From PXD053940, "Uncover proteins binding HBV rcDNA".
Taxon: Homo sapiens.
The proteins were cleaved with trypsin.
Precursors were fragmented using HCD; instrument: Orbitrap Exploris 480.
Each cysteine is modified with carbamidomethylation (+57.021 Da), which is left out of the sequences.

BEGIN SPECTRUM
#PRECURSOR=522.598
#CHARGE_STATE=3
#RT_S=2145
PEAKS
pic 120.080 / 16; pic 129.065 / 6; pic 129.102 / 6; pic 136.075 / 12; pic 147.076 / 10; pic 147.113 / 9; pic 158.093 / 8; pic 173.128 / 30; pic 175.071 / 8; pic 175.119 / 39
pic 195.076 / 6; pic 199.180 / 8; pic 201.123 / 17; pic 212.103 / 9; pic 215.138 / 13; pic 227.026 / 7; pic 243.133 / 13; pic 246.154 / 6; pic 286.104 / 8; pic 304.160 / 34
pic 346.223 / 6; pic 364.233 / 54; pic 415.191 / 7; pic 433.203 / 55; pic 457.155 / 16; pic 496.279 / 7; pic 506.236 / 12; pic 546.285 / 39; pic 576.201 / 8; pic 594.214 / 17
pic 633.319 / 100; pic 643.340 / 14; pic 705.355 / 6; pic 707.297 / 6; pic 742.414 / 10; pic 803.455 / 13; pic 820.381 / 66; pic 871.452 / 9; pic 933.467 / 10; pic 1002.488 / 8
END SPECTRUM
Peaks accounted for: 175.119 is y1 +R, 304.160 is y2 +E, 433.203 is y3 +E, 546.285 is y4 +L, 633.319 is y5 +S, 364.233 is b3 +LIH, 705.355 is b6 +PDE, 820.381 is b7 +D, 933.467 is b8 +I, 158.093 is y1-NH3, 415.191 is y3-H2O, 346.223 is b3-H2O, 1002.488 is b9-H2O, 199.180 is a2, 173.128 is internal IS-CO, 201.123 is internal IS, 215.138 is internal LE-CO, 243.133 is internal LE, 457.155 is internal PDED
Match: LIHPDEDISLEER
Estimated confidence: 0.99
Formula: C67H108N18O25
Calculated mass: 1564.7733 Da
Explained intensity: 73%
Backbone bonds with an ion: 8 of 12
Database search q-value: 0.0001
Protein's organism: Homo sapiens
Neutral mass: 1564.772 Da